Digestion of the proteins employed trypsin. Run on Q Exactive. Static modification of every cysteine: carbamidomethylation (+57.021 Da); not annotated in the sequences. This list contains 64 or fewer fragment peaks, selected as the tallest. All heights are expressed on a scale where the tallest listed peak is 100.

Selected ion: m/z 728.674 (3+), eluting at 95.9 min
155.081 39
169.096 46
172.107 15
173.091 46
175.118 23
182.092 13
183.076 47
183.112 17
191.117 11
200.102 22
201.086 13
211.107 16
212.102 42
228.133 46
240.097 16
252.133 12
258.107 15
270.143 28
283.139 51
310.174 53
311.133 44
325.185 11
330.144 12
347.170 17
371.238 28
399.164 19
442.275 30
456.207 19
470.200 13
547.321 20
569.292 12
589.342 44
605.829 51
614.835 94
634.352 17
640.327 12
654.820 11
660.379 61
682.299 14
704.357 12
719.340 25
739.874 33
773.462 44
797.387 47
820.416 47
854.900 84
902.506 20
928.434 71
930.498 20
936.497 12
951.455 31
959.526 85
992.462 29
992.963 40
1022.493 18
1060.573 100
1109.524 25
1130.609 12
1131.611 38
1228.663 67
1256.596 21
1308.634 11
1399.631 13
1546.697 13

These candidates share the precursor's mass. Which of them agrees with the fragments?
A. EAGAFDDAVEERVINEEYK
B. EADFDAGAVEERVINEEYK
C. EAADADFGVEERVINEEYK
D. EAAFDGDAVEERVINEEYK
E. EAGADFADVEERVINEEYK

EAGAFDDAVEERVINEEYK, candidate A. Match counts for b and y ions: 12 for A, 8 for B, 7 for C, 9 for D and 10 for E.

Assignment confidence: almost certain
Peak labels:
a2: 173.091
b2-H2O: 183.076
int AGA: 200.102
b2: 201.086
y3-H2O++: 211.107
b3-H2O: 240.097
b3: 258.107
y2: 310.174
b4-H2O: 311.133
int AGAF: 347.170
y10++: 654.820
y5: 682.299
y11++: 704.357
y12++: 739.874
y13++: 797.387
y14++: 854.900
y15++: 928.434
y17++: 992.462
y17++ M+1: 992.963
y10: 1308.634